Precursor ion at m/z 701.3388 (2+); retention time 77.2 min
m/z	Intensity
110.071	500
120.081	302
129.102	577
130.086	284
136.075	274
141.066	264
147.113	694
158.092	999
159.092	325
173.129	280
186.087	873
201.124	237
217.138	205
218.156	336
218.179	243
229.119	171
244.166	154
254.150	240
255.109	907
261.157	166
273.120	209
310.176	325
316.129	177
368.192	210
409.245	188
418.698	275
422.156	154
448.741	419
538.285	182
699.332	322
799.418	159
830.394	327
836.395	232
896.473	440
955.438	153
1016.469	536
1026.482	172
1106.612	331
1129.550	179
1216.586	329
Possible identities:
1) NASLWEYEVYK (prob. 99%)
Modifications: none; Precursor mass error: +1.3 ppm; Cleavages seen: 8 of 10; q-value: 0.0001; Precursor neutral mass: 1400.663 Da; Order taken from the database: N1-A2, E6-Y7
Peak labels: a2 = 158.092; b3-18 = 255.109; b2 = 186.087; y1 = 147.113; y1-18 = 129.102; y7 = 1016.469; y9 = 1216.586; y6 = 830.394; W immonium = 159.092; y2 = 310.176; y1-17 = 130.086; internal-SL-28 = 173.129; Y immonium = 136.075; internal-SL = 201.124; b4-18 = 368.192; b3 = 273.120; y3 = 409.245; y4 = 538.285; y8 = 1129.550; internal-WE = 316.129; internal-EV = 229.119; internal-EYE = 422.156

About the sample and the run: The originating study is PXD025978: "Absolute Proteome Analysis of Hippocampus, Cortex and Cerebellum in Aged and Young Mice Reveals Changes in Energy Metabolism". Material from Mus musculus was analysed. Sample conditions: strain: C57BL/10J; extract: SDS lysate, MED FASP LysC and trypsin digest. Proteolysis: trypsin. Fragmentation was carried out by HCD, with Q Exactive HF as the instrument.